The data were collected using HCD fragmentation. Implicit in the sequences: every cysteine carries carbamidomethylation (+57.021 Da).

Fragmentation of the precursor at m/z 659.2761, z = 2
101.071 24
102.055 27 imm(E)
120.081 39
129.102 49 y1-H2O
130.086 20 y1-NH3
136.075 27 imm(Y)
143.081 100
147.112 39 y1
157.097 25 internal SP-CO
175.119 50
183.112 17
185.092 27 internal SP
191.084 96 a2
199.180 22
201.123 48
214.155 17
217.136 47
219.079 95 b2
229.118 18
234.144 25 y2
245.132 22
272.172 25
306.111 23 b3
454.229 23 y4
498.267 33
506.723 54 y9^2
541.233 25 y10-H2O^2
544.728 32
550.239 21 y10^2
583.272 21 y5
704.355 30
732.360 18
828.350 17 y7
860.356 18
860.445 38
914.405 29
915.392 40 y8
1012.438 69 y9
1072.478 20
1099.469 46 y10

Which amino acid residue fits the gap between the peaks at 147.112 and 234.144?
Measured gap 87.032 versus residue mass 87.032: a match to serine (S).

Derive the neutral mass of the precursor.
It comes to 1316.538 Da, via (m/z − 1.00728) × 2.

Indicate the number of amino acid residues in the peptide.
A total of 12 residues.

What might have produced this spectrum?
SMSPSNMEGYSK, 99%

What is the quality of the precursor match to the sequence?
The m/z should be 659.2761 in theory, so the error is 0.0 ppm.

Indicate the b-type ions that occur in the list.
b2 and b3.

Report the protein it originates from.
Coxsackievirus and adenovirus receptor (CXADR, P78310), residues 304 to 315.

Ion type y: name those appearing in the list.
y1, y2, y4, y5, y7, y8, y9 and y10.